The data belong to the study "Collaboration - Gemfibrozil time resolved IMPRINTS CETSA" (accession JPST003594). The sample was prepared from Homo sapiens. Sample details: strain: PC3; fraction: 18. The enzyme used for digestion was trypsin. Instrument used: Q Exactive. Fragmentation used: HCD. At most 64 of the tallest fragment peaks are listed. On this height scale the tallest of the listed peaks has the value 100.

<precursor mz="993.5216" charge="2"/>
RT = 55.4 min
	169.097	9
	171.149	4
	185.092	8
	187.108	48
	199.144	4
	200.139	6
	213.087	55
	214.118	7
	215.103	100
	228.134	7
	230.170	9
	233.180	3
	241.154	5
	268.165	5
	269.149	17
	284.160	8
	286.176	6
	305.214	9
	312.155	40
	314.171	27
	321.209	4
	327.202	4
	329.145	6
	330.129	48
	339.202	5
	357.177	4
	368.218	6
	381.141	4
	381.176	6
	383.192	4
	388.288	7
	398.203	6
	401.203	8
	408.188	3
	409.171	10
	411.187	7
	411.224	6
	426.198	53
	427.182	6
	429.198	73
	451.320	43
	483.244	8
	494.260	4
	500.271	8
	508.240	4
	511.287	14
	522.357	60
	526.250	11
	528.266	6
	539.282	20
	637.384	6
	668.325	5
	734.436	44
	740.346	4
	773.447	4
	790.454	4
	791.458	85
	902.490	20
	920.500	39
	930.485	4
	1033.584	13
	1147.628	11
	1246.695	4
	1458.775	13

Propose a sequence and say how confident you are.
VDVDVPDVNIEGPDAK(+304.21) (0.99)

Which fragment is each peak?
- 451.320: y1
- 522.357: y2
- 637.384: y3
- 734.436: y4
- 791.458: y5
- 920.500: y6
- 1033.584: y7
- 1147.628: y8
- 1246.695: y9
- 1458.775: y11
- 215.103: b2
- 314.171: b3
- 429.198: b4
- 528.266: b5
- 740.346: b7
- 773.447: y5-H2O
- 902.490: y6-H2O
- 411.187: b4-H2O
- 187.108: a2
- 286.176: a3
- 401.203: a4
- 500.271: a5
- 185.092: int PD-CO
- 200.139: int NI-CO
- 213.087: int PD
- 214.118: int VN
- 228.134: int NI
- 312.155: int DVP
- 327.202: int VNI
- 329.145: int DVN
- 330.129: int DVD
- 357.177: int NIE
- 411.224: int VDVP
- 426.198: int PDVN
- 427.182: int DVPD
- 539.282: int PDVNI
- 668.325: int PDVNIE
- 305.214: whole tag

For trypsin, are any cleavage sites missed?
Zero missed sites.